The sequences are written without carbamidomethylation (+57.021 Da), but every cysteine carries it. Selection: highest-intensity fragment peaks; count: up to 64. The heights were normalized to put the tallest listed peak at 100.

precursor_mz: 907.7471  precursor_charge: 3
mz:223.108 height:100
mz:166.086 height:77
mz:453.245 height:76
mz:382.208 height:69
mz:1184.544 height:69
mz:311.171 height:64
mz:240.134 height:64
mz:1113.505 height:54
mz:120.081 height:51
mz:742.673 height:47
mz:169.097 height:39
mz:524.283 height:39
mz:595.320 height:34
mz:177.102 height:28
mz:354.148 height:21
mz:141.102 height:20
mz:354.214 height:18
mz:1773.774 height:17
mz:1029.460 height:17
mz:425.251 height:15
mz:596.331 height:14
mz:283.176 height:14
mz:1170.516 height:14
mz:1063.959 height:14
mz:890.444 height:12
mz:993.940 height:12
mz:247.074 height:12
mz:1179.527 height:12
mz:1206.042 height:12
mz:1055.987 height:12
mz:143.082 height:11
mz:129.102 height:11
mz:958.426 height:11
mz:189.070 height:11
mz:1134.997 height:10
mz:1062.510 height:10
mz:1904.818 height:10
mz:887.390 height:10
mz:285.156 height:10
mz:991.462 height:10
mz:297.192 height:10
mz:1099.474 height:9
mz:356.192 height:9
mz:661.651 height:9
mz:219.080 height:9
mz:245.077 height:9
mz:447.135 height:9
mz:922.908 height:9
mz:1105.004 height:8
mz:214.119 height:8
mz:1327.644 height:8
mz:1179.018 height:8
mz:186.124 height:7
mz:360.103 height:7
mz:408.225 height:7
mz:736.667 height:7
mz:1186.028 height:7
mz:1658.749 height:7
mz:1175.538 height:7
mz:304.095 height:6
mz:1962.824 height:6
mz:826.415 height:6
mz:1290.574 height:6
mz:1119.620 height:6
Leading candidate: AAPAAAAAPAKVEAKEESEESDEDMGF
Confidence: 0.90
Mods: none | Mass error: +2.6 ppm | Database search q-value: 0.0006 | Specificity: one end was not made by the enzyme
Assignments:
* 120.081 = immonium F
* 141.102 = internal AP-CO
* 143.082 = b2
* 166.086 = y1
* 169.097 = internal AP
* 189.070 = internal MG
* 214.119 = internal AAA
* 219.080 = internal DM-CO
* 223.108 = y2
* 240.134 = b3
* 245.077 = internal DE
* 247.074 = internal DM
* 283.176 = a4
* 285.156 = internal AAAA
* 297.192 = internal PAK
* 304.095 = internal DMG
* 311.171 = b4
* 354.148 = y3
* 354.214 = a5
* 360.103 = internal DED
* 382.208 = b5
* 425.251 = a6
* 447.135 = internal SDED
* 453.245 = b6
* 524.283 = b7
* 595.320 = b8
* 1062.510 = b22 2+
* 1063.959 = y19 2+
* 1099.474 = y20 2+
* 1119.620 = b13
* 1134.997 = y21 2+
* 1170.516 = y22 2+
* 1175.538 = b24-H2O 2+
* 1184.544 = b24 2+
* 1206.042 = y23 2+

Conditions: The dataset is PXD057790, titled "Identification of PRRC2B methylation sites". organism=Homo sapiens. Recorded for this sample: strain: HEK 293T; extract: chymotrypsin digest. Proteins were proteolysed with chymotrypsin. Which instrument and fragmentation? Q Exactive and HCD.